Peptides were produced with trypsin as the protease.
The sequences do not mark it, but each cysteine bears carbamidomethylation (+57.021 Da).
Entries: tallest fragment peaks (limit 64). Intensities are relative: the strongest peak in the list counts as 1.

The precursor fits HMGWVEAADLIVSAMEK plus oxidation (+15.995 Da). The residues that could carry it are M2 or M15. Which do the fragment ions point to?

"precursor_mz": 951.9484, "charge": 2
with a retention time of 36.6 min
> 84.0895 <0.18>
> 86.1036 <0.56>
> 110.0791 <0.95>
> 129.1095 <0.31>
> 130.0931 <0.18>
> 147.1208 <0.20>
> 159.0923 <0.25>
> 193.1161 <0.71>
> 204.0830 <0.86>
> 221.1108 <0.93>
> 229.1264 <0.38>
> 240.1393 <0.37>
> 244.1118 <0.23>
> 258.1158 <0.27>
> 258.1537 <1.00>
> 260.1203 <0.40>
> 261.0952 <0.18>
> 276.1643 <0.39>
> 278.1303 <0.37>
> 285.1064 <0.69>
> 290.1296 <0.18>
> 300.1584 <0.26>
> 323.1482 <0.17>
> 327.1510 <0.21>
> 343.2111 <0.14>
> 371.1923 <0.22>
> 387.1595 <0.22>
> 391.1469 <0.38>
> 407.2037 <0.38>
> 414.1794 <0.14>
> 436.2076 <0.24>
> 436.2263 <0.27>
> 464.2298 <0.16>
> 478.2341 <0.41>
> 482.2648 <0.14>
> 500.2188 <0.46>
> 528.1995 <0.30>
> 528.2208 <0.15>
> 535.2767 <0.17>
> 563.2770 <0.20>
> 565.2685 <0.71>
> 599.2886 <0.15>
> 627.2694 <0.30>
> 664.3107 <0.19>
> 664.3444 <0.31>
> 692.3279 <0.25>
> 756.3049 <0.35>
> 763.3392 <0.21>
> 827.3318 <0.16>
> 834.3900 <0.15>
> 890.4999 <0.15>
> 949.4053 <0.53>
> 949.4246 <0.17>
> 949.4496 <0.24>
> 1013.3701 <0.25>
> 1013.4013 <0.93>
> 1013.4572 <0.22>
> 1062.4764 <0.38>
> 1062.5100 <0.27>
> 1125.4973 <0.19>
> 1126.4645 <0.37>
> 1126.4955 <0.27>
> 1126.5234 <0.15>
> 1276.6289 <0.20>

Site assignment: M2 (HM[Oxidation]GWVEAADLIVSAMEK). Judged by b2 at 285.1064, y5 at 565.2685 and b9 at 1013.4013, the fit is to M2 and not to M15.

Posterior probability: 99%
Fragment matches: immonium W at 159.0923, y2-H2O at 258.1537, y2 at 276.1643, b2 at 285.1064, internal VEA at 300.1584, internal VEAA at 371.1923, internal M[Oxidation]GW at 391.1469, y3 at 407.2037, y4 at 478.2341, b4 at 528.1995, b5-CH4SO at 563.2770, y5 at 565.2685, b5 at 627.2694, y6 at 664.3444, b6 at 756.3049, b7 at 827.3318, b8-CH4SO at 834.3900, y8 at 890.4999, b9-CH4SO at 949.4053, b9 at 1013.4013, b10-CH4SO at 1062.5100, b10 at 1126.4955, y12 at 1276.6289